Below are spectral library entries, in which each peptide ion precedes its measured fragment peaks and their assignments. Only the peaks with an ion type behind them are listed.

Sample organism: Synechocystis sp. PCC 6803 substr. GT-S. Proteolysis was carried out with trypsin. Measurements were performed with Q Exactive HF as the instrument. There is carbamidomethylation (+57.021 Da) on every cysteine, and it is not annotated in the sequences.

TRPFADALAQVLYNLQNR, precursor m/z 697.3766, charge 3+
175.1180 / 20 y1
200.1030 / 20 AQ internal
272.1376 / 7 y2-17
277.1549 / 5 LY internal
289.1588 / 8 y2
371.1918 / 12 b7-18^2
380.1917 / 9 b7^2
417.2214 / 10 y3
436.7358 / 21 b8^2
472.2526 / 31 b9^2
530.3040 / 10 y4
536.2842 / 23 b10^2
585.8165 / 7 b11^2
644.3444 / 49 y5
688.3440 / 10 b6
759.3790 / 52 b7
807.4100 / 100 y6
844.4688 / 7 a8
872.4648 / 51 b8
903.4686 / 8 y7-17
904.4753 / 9 y7-17 isotope
920.4930 / 78 y7
943.5048 / 33 b9
1019.5690 / 32 y8
1071.5520 / 48 b10
1147.6180 / 12 y9
1170.6270 / 24 b11
Match confidence: very high, 99%